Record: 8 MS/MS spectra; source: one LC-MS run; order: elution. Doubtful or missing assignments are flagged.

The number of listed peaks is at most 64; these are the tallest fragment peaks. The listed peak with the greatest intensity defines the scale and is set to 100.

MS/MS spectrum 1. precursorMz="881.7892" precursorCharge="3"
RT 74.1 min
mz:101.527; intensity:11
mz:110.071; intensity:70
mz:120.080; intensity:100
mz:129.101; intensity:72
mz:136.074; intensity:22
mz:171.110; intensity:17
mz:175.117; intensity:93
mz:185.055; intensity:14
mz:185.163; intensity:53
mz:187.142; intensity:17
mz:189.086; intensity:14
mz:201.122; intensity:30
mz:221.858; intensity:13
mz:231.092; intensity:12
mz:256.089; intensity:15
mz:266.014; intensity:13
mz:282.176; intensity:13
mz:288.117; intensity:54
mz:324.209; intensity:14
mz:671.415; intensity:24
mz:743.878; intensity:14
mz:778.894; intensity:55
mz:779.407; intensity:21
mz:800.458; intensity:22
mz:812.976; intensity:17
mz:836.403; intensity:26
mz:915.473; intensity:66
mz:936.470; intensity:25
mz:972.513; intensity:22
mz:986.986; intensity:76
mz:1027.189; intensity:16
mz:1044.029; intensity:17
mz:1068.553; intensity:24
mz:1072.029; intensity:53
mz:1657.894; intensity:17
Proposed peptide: LGVTEGLTSLDANGSAAPALAESWRR at M+1 (prob. 90%)
Chemical formula: C113H184N34O39 | Backbone bonds with an ion: 7 of 25 | Taxon: Streptomyces coelicolor | Order not fixed by the main ion series: L1-G2, V3-E5, G6-L7, S9-L10, A12-R25
Annotated peaks: 171.110 = b2; 175.117 = y1; 282.176 = int PAL; 288.117 = int TEG; 778.894 = y15²⁺; 836.403 = y16²⁺; 936.470 = y18²⁺; 986.986 = y19²⁺; 1068.553 = b11-H2O; 1072.029 = y21²⁺

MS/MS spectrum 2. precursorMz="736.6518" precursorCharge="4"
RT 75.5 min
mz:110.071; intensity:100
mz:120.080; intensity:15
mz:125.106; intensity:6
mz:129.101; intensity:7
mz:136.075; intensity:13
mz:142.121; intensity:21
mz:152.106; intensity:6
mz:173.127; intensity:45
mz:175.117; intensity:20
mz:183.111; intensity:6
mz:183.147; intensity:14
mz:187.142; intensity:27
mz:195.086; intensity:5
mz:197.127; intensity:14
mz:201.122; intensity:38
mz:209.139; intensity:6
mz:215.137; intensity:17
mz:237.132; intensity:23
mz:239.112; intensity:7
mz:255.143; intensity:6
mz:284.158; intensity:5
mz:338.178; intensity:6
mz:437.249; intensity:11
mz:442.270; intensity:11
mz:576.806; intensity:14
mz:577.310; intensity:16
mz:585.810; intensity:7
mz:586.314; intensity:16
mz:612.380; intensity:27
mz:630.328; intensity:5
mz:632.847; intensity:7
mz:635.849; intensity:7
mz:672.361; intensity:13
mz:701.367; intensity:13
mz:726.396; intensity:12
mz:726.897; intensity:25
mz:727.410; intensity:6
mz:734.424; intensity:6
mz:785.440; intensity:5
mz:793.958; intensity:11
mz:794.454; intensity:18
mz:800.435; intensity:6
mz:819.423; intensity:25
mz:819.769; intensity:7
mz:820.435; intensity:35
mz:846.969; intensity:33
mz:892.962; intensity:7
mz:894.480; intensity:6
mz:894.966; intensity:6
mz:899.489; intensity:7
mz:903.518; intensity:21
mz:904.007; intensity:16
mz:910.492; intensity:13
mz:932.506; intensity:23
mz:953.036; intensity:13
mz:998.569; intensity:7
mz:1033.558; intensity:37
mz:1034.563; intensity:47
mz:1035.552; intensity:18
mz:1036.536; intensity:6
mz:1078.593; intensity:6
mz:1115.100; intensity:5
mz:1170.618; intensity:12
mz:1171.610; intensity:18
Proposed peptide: LTSALTEAGGHVLPEQDGALRVTGLALPR at M+1 (prob. 90%)
Chemical formula: C128H216N38O41 | Backbone bonds with an ion: 8 of 28 | Taxon: Streptomyces coelicolor | Order not fixed by the main ion series: L1-T2, S3-L5, T6-A8, G9-H11, P14-D17, G18-P28
Annotated peaks: 110.071 = imm. H; 175.117 = y1; 187.142 = a2; 197.127 = b2-H2O; 215.137 = b2; 255.143 = y2-NH3; 284.158 = b3-H2O; 612.380 = y12²⁺; 819.769 = y24³⁺; 846.969 = y16²⁺; 903.518 = y17²⁺; 953.036 = y18²⁺; 1078.593 = y21²⁺

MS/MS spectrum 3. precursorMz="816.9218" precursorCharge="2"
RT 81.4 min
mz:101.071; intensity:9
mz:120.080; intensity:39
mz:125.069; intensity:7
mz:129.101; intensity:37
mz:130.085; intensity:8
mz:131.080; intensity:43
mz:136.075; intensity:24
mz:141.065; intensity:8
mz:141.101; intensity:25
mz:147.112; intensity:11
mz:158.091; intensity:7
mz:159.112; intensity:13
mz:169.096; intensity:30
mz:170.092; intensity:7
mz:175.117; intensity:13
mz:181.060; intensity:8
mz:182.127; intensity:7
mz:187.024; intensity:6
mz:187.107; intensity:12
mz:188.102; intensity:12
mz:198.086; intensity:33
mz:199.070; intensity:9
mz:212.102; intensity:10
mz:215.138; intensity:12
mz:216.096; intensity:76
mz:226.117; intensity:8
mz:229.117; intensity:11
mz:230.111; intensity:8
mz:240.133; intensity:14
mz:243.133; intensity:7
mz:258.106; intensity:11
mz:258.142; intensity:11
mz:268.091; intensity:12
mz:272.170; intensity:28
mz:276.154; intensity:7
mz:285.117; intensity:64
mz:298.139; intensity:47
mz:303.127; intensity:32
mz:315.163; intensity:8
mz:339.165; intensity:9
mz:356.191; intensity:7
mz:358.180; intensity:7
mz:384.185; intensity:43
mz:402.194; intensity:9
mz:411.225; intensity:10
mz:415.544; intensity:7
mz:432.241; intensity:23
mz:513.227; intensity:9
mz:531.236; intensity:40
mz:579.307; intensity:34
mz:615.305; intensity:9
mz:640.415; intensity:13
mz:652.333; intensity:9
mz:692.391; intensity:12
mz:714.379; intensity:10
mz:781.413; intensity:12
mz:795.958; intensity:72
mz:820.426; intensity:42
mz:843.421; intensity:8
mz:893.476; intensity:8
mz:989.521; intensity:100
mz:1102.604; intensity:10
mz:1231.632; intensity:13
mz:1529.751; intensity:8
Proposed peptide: [Carbamidomethyl]-TGSVELPAEIFGVEK (prob. 70%); alternatively other (prob. 30%)
Annotated peaks: 120.080 = imm. F; 129.101 = y1-H2O; 130.085 = y1-NH3; 131.080 = a1; 141.101 = int PA-CO; 147.112 = y1; 159.112 = int SV-CO; 169.096 = int PA; 187.107 = int SV; 188.102 = a2; 198.086 = b2-H2O; 215.138 = int EL-CO; 216.096 = b2; 229.117 = int VE; 243.133 = int EL; 258.142 = y2-H2O; 276.154 = y2; 285.117 = b3-H2O; 298.139 = int PAE; 303.127 = b3; 384.185 = b4-H2O; 402.194 = b4; 411.225 = y7²⁺; 432.241 = y4; 513.227 = b5-H2O; 531.236 = b5; 579.307 = y5; 615.305 = int PAEIFG; 692.391 = y6; 989.521 = y9; 1102.604 = y10

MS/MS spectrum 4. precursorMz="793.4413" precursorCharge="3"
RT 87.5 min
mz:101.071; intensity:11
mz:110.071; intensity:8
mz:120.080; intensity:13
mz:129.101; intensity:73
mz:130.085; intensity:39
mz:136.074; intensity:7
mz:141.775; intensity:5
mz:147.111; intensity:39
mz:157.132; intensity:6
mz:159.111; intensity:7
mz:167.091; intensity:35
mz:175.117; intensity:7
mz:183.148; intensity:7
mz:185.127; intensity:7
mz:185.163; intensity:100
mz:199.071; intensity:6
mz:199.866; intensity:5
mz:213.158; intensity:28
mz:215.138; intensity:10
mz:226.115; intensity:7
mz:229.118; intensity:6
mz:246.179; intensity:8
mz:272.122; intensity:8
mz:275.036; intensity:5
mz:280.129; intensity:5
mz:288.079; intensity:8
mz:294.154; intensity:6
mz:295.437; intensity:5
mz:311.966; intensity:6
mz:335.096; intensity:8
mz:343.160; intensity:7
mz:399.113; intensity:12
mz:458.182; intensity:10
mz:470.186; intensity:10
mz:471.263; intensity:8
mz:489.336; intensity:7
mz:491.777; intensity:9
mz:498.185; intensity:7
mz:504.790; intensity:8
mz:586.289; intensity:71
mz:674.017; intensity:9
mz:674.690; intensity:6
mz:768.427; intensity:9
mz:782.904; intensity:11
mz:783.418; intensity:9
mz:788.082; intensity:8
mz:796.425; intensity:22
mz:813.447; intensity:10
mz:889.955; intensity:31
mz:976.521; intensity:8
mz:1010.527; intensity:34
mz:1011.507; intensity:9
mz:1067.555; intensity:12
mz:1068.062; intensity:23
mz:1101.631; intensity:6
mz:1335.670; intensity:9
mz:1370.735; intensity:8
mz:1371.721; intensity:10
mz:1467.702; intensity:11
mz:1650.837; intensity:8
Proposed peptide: SVQRDPIKGFLEH[Carbamidomethyl]VDLQLVK (prob. 40%); alternatively other (prob. 60%)
Annotated peaks: 101.071 = imm. Q; 110.071 = imm. H; 120.080 = imm. F; 129.101 = y1-H2O; 130.085 = y1-NH3; 147.111 = y1; 159.111 = a2; 246.179 = y2; 471.263 = b4; 504.790 = y8²⁺; 586.289 = b5; 768.427 = a7; 782.904 = b13²⁺; 796.425 = b7; 889.955 = b15²⁺; 1010.527 = b17²⁺; 1370.735 = b12

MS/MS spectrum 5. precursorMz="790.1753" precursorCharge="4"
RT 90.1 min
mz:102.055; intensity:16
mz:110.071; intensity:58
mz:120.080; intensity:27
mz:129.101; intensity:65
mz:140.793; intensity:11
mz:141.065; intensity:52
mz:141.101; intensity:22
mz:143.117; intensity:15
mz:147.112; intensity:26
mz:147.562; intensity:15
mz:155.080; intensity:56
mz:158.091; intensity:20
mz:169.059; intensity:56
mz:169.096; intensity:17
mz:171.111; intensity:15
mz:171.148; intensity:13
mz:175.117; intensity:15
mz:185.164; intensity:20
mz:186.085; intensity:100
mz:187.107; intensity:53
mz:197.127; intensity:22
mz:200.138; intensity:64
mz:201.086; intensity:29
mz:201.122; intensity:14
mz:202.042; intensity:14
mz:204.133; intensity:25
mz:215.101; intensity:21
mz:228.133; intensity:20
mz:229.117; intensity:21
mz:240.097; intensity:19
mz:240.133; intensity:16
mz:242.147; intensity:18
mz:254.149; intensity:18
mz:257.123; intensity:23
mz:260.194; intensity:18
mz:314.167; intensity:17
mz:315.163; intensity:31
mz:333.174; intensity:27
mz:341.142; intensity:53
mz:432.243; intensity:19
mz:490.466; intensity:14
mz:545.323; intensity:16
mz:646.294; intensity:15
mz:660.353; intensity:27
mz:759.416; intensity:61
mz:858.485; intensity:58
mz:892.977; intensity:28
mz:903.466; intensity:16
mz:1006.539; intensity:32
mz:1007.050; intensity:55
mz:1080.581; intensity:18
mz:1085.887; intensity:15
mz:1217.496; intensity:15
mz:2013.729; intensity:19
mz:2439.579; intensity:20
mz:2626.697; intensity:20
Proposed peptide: ANAELGALTGVPHDRIVIAEDGVVVDLVEGK at M+1 (prob. 90%)
Chemical formula: C138H230N38O46 | Backbone bonds with an ion: 11 of 30 | Taxon: Streptomyces coelicolor | Order not fixed by the main ion series: A1-N2, E4-V11, P12-V23
Annotated peaks: 102.055 = imm. E; 110.071 = imm. H; 129.101 = y1-H2O; 143.117 = int LG-CO; 147.112 = y1; 158.091 = a2; 169.059 = b2-NH3; 171.111 = int LG; 186.085 = b2; 187.107 = y2-NH3; 197.127 = int VP; 201.086 = int AE; 201.122 = int DL-CO; 204.133 = y2; 215.101 = int VD; 229.117 = int DL; 240.097 = b3-NH3; 242.147 = int LGA; 254.149 = int GVP; 257.123 = b3; 314.167 = int AEL; 315.163 = y3-H2O; 333.174 = y3; 432.243 = y4; 545.323 = y5; 660.353 = y6; 759.416 = y7; 858.485 = y8; 1080.581 = y20²⁺

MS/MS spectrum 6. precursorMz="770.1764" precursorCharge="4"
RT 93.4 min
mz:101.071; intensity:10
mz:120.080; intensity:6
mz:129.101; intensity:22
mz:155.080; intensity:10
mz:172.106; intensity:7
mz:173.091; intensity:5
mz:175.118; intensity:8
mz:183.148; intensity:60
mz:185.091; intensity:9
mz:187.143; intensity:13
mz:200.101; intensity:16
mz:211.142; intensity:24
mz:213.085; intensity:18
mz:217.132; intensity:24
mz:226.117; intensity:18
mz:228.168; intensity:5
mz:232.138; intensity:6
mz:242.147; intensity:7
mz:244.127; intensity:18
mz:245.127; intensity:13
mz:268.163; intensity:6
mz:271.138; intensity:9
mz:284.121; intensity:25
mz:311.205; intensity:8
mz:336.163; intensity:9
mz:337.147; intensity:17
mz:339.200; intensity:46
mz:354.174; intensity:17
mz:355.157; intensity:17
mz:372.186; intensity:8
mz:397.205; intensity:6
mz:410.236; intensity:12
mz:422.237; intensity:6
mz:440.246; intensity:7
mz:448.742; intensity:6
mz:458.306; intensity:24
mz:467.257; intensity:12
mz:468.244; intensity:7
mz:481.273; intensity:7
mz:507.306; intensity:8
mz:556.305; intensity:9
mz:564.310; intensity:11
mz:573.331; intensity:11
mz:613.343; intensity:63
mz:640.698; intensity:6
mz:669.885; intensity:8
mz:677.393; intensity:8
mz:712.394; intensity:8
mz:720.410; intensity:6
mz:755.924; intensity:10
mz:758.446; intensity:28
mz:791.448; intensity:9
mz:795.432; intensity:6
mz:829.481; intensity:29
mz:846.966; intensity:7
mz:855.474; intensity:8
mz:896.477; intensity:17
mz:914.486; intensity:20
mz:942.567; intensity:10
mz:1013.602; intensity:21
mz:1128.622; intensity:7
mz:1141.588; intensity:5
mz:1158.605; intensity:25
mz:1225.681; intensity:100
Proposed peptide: KLAQN[Deamidated]GVTTPFPIQAATIPDALAGKDILGR (prob. 90%); alternatively KLAQ[Deamidated]NGVTTPFPIQAATIPDALAGKDILGR (prob. 5%)
Chemical formula: C138H229N37O42 | Backbone bonds with an ion: 19 of 29 | Taxon: Streptomyces coelicolor | Order not fixed by the main ion series: K1-N5, G6-V7, P10-F11, P12-I13, G24-K25
Annotated peaks, assuming the first: 101.071 = imm. Q; 120.080 = imm. F; 155.080 = int AT-H2O; 172.106 = int AQ-CO; 173.091 = int AT; 175.118 = y1; 183.148 = int PI-CO; 185.091 = int PD-CO; 200.101 = int AQ; 211.142 = int PI; 213.085 = int PD; 217.132 = int PF-CO; 232.138 = y2; 242.147 = int IQ; 244.127 = int KD; 245.127 = int PF; 271.138 = int QAA; 284.121 = int PDA; 339.200 = int PIQ; 372.186 = int QAAT; 397.205 = int IPDA; 410.236 = int PIQA; 448.742 = b9-H2O²⁺; 458.306 = y4; 468.244 = int PDALA; 481.273 = int PIQAA; 507.306 = y10²⁺; 556.305 = b5; 573.331 = y5; 613.343 = y12²⁺; 640.698 = y19³⁺; 669.885 = y13²⁺; 712.394 = b7; 720.410 = y14²⁺; 755.924 = y15²⁺; 758.446 = y7; 791.448 = y16²⁺; 795.432 = b8-H2O; 829.481 = y8; 846.966 = y17-NH3²⁺; 855.474 = y17²⁺; 896.477 = b9-H2O; 914.486 = b9; 942.567 = y9; 1013.602 = y10; 1128.622 = y11; 1141.588 = b11-NH3; 1158.605 = b11; 1225.681 = y12

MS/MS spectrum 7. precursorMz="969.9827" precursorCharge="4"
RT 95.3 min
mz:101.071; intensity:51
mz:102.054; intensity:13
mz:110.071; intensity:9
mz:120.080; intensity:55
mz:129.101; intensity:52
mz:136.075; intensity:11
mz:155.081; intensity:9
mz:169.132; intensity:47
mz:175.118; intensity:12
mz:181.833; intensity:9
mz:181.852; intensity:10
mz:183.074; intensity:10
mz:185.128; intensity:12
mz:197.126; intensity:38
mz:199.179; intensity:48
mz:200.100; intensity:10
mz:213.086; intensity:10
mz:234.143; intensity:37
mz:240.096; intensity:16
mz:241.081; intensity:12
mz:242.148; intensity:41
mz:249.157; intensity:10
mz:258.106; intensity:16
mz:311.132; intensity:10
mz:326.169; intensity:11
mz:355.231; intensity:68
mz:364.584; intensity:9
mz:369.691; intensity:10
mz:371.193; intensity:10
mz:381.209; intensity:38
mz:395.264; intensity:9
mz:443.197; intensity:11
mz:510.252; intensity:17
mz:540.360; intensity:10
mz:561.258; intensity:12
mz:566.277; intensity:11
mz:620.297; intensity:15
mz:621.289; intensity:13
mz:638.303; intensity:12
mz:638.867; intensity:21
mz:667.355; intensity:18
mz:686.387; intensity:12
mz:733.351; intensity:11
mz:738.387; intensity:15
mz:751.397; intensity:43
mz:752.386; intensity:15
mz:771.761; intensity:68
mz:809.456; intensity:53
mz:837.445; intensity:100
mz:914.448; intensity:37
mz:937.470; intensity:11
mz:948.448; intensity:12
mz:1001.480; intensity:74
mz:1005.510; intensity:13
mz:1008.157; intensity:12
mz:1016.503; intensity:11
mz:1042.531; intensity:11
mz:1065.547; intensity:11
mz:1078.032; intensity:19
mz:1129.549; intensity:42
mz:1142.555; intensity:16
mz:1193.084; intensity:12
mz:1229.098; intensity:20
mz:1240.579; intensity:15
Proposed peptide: RNPVAEAVPVEEEATEADESLFTDLAPLPEDRIPR at M+1 (prob. 90%)
Chemical formula: C168H267N45O60 | Backbone bonds with an ion: 12 of 34 | Taxon: Streptomyces coelicolor | Order not fixed by the main ion series: N2-V4, A5-E6, P9-V10, E11-A14, D18-D24, L25-P34
Annotated peaks: 102.054 = imm. E; 120.080 = imm. F; 175.118 = y1; 234.143 = b4²⁺; 326.169 = int PVE; 369.691 = b7²⁺; 395.264 = int LAPL; 638.867 = y11²⁺; 667.355 = b6; 738.387 = b7; 809.456 = a8; 837.445 = b8; 948.448 = y25³⁺; 1042.531 = y18²⁺; 1078.032 = y19²⁺; 1142.555 = y20²⁺; 1193.084 = y21²⁺; 1240.579 = y34³⁺

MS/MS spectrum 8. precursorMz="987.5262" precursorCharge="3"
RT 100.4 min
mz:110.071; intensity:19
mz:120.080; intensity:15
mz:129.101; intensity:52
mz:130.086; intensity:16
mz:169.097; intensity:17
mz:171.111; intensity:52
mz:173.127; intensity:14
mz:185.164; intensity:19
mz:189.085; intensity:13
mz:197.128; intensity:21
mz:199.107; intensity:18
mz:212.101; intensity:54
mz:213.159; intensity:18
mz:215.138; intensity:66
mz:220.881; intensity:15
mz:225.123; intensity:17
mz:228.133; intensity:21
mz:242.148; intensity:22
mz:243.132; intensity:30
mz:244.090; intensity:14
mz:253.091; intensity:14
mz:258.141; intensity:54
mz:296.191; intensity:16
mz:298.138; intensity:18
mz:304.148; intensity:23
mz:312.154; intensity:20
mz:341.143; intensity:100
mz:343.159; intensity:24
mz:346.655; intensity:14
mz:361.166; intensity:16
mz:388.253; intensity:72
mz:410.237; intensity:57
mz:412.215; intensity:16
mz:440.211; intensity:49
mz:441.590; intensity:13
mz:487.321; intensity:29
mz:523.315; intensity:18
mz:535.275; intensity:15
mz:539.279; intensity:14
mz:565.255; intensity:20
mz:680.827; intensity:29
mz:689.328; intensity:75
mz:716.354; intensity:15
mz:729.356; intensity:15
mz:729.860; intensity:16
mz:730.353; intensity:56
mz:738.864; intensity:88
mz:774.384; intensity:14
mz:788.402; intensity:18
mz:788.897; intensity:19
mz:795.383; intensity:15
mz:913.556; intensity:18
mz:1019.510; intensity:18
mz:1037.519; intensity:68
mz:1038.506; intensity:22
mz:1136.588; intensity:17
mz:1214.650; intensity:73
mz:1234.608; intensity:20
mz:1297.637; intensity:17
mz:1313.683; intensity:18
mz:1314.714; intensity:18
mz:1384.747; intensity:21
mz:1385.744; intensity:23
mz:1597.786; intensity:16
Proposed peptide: ELSIKHDVDPNEVVAVGDEIEALVLQK at M+1 (prob. 90%)
Chemical formula: C130H215N33O45 | Backbone bonds with an ion: 10 of 26 | Taxon: Streptomyces coelicolor | Order not fixed by the main ion series: E1-L2, S3-D7, V8-D9, P10-E12, A15-V16, G17-E19, I20-L23, L25-K27
Annotated peaks: 110.071 = imm. H; 129.101 = y1-H2O; 130.086 = y1-NH3; 171.111 = int VA; 185.164 = int LV-CO; 212.101 = int PN; 213.159 = int LV; 215.138 = a2; 225.123 = b2-H2O; 228.133 = int AVG; 242.148 = int LQ; 243.132 = b2; 244.090 = int NE; 253.091 = int HD; 258.141 = y2-NH3; 312.154 = b3-H2O; 341.143 = int PNE; 343.159 = int NEV; 388.253 = y3; 412.215 = b7²⁺; 440.211 = int PNEV; 487.321 = y4; 539.279 = int PNEVV; 689.328 = b12²⁺; 729.860 = b13-H2O²⁺; 730.353 = b13-NH3²⁺; 738.864 = b13²⁺; 788.402 = b14²⁺; 788.897 = b14²⁺ isotope; 913.556 = y8; 1019.510 = b9-H2O; 1037.519 = b9; 1214.650 = y11; 1384.747 = y13; 1385.744 = y13 isotope

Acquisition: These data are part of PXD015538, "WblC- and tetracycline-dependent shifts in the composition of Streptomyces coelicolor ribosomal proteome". The sample material stems from Streptomyces coelicolor A3(2). Experimental condition: strain: A3(2); material: 70S ribosome fraction; genotype: wblC deletion mutant; treatment: tetracycline; dose: 0.25 µg/ml; time: 2 h. Protease for the digest: trypsin. MS instrument: Q Exactive | fragmentation: HCD.